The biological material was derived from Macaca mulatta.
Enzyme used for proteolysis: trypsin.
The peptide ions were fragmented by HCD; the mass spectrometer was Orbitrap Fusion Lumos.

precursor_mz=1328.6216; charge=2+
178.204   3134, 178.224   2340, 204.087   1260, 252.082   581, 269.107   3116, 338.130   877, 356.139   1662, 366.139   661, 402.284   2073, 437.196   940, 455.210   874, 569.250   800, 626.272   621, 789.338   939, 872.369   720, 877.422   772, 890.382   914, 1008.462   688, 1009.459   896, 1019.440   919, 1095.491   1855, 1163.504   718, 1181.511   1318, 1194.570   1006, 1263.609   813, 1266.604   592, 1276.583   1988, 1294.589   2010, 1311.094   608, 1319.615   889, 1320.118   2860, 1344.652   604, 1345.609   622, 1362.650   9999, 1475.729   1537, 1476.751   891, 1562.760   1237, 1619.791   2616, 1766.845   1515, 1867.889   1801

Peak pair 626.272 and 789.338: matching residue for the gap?
The residue mass of tyrosine (Y) is 163.063, which matches the gap of 163.066.

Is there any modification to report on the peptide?
Yes, modified as follows: carbamidomethylation on C18.

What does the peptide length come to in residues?
Residues: 24.

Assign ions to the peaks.
  269.107 b2
  338.130 b3-H2O
  356.139 b3
  402.284 y3
  437.196 b4-H2O
  455.210 b4
  569.250 b5
  626.272 b6
  789.338 b7
  872.369 b8-H2O
  877.422 y7
  890.382 b8
  1008.462 y8
  1019.440 b9-H2O
  1095.491 y9
  1163.504 b11-H2O
  1181.511 b11
  1194.570 y22 2+
  1276.583 b12-H2O
  1294.589 b12
  1319.615 prec-H2O 2+
  1320.118 prec-NH3 2+
  1344.652 y12-H2O
  1345.609 y12-NH3
  1362.650 y12
  1475.729 y13
  1562.760 y14
  1619.791 y15
  1766.845 y16
  1867.889 y17

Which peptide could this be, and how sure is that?
MHSVNGYTFGSLPGLSMC(+57.02)AEDRVK
Reliability: 99%

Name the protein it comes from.
Ceruloplasmin (CP, F7GFB4), residues 259 to 282 (shared; other genes: 1).

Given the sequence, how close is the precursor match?
m/z (calc) = 1328.6195; error = +1.6 ppm.

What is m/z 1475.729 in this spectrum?
It is y13 at m/z 1475.729: the last 13 residues (LPGLSMCAEDRVK), charge 1+.

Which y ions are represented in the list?
y3, y7, y8, y9, y12, y13, y14, y15, y16, y17 and y22.